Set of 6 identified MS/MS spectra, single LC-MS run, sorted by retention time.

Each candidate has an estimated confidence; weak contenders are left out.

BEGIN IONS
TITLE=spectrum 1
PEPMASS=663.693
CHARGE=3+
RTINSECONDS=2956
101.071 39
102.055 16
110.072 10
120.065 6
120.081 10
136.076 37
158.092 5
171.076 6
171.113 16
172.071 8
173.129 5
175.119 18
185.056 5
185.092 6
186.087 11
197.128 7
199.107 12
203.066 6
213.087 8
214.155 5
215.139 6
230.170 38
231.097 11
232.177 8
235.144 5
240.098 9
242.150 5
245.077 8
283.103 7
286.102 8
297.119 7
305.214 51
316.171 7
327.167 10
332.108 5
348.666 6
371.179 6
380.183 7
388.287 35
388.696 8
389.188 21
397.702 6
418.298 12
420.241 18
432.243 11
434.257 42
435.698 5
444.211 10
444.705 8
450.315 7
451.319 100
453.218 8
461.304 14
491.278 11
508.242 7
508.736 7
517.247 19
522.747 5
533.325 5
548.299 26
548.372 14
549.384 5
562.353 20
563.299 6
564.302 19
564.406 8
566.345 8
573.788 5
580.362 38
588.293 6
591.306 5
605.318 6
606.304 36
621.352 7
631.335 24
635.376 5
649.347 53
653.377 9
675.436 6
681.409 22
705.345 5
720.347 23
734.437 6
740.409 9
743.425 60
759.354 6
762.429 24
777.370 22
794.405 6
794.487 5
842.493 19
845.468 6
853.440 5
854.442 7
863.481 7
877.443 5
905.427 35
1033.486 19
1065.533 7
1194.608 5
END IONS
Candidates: {"(+304.21)-EGDNGQQLVYEK(+304.21) picked at isotope +1": 0.99}
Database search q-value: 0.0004
Fragment annotation:
451.319: y1
743.425: y3
305.214: intact tag
434.257: b1
101.071: imm(Q)
580.362: y2
136.076: imm(Y)
606.304: b3
905.427: b6
720.347: b4
777.370: b5
562.353: y2-18
1033.486: b7
842.493: y4
102.055: imm(E)
491.278: b2
588.293: b3-18
759.354: b5-18

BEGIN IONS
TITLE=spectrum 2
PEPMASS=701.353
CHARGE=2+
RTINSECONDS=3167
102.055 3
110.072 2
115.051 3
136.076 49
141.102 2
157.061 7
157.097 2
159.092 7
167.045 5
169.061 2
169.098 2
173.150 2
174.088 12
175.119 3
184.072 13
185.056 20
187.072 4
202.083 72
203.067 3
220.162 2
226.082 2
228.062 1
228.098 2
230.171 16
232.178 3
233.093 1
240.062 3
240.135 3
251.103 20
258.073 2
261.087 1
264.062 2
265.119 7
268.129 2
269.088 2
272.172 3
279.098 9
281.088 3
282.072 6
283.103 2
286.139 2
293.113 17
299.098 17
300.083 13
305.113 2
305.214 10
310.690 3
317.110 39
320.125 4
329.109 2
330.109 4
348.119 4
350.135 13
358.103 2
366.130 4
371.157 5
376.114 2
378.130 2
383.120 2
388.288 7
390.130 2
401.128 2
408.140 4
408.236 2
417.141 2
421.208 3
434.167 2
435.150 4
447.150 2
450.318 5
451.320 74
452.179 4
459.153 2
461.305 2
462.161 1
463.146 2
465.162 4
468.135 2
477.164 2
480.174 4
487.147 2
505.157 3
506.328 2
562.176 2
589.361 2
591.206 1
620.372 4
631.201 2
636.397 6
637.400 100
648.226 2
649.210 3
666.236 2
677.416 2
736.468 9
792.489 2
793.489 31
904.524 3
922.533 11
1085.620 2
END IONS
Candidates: {"NSDYEGVWK(+304.21)": 0.99}
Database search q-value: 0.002
Fragment annotation:
637.400: y2
451.320: y1
202.083: b2
136.076: imm(Y)
317.110: b3
793.489: y4
185.056: b2-17
251.103: internal DY-28
293.113: internal YE
299.098: b3-18
350.135: internal YEG
300.083: b3-17
184.072: b2-18
174.088: a2
922.533: y5
305.214: intact tag
279.098: internal DY
736.468: y3
159.092: imm(W)
265.119: internal YE-28
620.372: y2-17
187.072: internal EG
452.179: a4
348.119: internal SDY-18
465.162: internal DYEG
480.174: b4
408.140: internal DYE
366.130: internal SDY
102.055: imm(E)
203.067: internal SD
904.524: y5-18
649.210: b6-17
286.139: internal EGV
390.130: internal DYE-18
666.236: b6
169.061: internal EG-18
463.146: b4-17
268.129: internal EGV-18
648.226: b6-18
157.097: internal GV
462.161: b4-18
591.206: b5-18

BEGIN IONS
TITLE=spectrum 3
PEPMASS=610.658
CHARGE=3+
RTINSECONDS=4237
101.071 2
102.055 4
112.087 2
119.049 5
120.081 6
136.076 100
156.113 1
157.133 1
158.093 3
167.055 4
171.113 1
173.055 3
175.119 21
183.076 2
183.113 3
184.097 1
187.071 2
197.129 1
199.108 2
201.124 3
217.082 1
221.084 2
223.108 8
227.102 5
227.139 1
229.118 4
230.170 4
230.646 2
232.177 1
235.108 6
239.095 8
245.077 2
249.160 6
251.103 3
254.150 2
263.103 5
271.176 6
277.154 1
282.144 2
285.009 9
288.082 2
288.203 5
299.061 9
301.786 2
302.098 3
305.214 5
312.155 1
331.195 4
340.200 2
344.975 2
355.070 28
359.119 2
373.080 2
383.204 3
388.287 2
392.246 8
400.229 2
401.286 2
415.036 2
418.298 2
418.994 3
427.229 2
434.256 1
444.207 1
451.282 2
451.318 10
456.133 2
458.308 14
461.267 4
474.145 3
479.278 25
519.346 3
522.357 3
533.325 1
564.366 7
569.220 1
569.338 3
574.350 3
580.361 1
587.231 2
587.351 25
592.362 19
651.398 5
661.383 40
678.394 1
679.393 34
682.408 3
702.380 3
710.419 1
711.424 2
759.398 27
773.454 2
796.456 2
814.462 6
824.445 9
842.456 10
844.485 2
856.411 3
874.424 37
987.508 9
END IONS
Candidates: {"(+304.21)-SSISYIDGDEGILR picked at isotope +1": 0.99}
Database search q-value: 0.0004
Fragment annotation:
136.076: imm(Y)
661.383: b4-18
874.424: y8
679.393: b4
759.398: y7
479.278: b2
587.351: y5
175.119: y1
592.362: b3
458.308: y4
842.456: b5
987.508: y9
824.445: b5-18
223.108: internal SY-28
392.246: b1
564.366: a3
814.462: a5
271.176: y2-17
249.160: internal YI-28
288.203: y2
305.214: intact tag
651.398: a4
461.267: b2-18
102.055: imm(E)
229.118: internal ID
702.380: y6
574.350: b3-18
158.093: y1-17
569.338: y5-18
251.103: internal SY
183.113: internal SI-18
302.098: internal GDE
856.411: y8-18
173.055: internal DG
201.124: internal SI
288.082: internal DGD
451.282: a2
112.087: imm(R-17)
187.071: internal EG
245.077: internal DE
359.119: internal GDEG
401.286: y3
217.082: internal DE-28
277.154: internal YI
171.113: internal GI

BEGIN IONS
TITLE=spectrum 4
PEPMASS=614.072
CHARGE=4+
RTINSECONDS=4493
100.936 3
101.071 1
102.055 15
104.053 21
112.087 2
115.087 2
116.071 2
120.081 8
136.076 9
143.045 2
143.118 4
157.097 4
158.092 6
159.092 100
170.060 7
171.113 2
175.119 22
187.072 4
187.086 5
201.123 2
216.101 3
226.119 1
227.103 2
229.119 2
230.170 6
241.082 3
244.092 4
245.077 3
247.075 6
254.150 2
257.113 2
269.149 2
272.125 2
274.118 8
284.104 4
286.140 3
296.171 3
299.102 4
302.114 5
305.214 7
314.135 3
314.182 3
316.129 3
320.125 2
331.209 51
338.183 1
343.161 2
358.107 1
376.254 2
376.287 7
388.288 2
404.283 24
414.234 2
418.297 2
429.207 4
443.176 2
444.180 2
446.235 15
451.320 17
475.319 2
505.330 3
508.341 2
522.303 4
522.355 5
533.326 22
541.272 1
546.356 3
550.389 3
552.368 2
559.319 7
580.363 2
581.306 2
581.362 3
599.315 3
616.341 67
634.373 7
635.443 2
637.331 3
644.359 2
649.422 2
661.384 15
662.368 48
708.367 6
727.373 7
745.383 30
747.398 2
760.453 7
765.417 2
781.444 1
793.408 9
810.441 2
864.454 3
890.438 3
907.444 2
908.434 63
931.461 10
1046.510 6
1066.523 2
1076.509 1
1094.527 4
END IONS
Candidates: {"(+304.21)-AVADVIGVSNDQDGVADAIYR picked at isotope +1": 0.85}
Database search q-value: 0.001
Fragment annotation:
175.119: y1
661.384: b4
136.076: imm(Y)
760.453: b5
305.214: intact tag
708.367: y6
158.092: y1-17
522.303: y4
637.331: y5
864.454: y8
546.356: b3
475.319: b2
112.087: imm(R-17)
376.254: b1
101.071: imm(Q)
338.183: y2

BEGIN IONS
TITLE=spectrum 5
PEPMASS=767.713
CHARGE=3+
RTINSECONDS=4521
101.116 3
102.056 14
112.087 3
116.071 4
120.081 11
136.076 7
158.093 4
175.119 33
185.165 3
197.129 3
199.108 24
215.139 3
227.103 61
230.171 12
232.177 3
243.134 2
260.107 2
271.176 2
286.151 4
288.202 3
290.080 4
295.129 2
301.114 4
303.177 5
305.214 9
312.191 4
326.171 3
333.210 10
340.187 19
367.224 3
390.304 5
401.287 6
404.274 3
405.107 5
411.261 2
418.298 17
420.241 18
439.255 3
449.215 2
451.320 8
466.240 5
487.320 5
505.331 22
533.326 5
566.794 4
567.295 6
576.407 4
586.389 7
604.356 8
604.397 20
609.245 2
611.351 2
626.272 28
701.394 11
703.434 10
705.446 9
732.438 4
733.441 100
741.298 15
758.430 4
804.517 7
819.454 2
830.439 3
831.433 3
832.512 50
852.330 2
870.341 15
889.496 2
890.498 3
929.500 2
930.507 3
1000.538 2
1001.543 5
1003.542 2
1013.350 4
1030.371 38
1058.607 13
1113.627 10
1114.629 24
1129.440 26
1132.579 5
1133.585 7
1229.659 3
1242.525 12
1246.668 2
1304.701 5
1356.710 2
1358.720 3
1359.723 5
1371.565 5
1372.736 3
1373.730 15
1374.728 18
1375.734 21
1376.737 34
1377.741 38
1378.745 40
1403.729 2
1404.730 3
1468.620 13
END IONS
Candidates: {"(+304.21)-LSVEVPEIVC(+57.02)EDC(+57.02)YQR picked at isotope +1": 0.99}
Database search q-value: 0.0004
Fragment annotation:
733.441: b4
227.103: internal PE
832.512: b5
1030.371: y7
175.119: y1
626.272: y4
1129.440: y8
199.108: internal PE-28
505.331: b2
604.397: b3
340.187: internal PEI
418.298: b1
741.298: y5
870.341: y6
102.056: imm(E)
1058.607: b7
1468.620: y11
1242.525: y9
705.446: a4
305.214: intact tag
804.517: a5
136.076: imm(Y)
586.389: b3-18
487.320: b2-18
466.240: y3
1371.565: y10
390.304: a1
303.177: y2
405.107: internal C(+57.02)ED
576.407: a3
158.093: y1-17
1013.350: y7-17
286.151: y2-17
290.080: internal C(+57.02)E
439.255: internal VPEI
197.129: internal VP
326.171: internal EVP
112.087: imm(R-17)
215.139: internal EI-28
852.330: y6-18
243.134: internal EI
609.245: y4-17
449.215: y3-17
260.107: internal VC(+57.02)

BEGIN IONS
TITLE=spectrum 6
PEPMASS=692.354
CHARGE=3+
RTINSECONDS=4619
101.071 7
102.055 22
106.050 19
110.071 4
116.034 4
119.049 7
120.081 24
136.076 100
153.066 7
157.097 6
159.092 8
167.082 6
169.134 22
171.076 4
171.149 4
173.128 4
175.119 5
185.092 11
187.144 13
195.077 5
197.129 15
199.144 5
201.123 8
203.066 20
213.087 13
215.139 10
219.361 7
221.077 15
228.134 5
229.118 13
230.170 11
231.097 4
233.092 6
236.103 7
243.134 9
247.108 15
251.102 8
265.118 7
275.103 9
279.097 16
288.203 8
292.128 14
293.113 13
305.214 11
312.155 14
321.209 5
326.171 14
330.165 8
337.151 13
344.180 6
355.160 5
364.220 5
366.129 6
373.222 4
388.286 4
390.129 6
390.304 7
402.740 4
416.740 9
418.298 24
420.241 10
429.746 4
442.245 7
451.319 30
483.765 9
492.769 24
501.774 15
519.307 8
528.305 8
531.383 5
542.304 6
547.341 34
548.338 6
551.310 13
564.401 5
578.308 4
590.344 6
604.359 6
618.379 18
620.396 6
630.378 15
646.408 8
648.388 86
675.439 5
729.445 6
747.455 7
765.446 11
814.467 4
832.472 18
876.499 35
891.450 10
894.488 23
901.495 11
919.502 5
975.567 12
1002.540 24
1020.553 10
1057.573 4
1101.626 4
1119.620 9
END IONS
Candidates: {"(+304.21)-IETPSSTVVETIEYDS picked at isotope +1": 0.99}
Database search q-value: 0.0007
Fragment annotation:
136.076: imm(Y)
648.388: b3
547.341: b2
418.298: b1
1002.540: b7-18
102.055: imm(E)
203.066: y2-18
106.050: y1
832.472: b5
221.077: y2
630.378: b3-18
326.171: internal ETI-18
312.155: internal VET-18
901.495: b6-18
305.214: intact tag
1020.553: b7
1119.620: b8
330.165: internal VET
390.304: a1
620.396: a3
366.129: y3-18
344.180: internal ETI
919.502: b6
814.467: b5-18

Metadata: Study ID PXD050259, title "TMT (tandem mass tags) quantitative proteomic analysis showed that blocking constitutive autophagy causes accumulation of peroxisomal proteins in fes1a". Taxon: Arabidopsis thaliana. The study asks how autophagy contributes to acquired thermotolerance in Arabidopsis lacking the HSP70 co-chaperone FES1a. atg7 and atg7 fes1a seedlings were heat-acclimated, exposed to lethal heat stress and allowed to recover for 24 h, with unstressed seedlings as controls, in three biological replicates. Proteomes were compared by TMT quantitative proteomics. Experimental condition: material: seedlings; medium: MS solid medium. The sample was digested using trypsin. The spectra come from Q Exactive HF, and fragmentation was by HCD.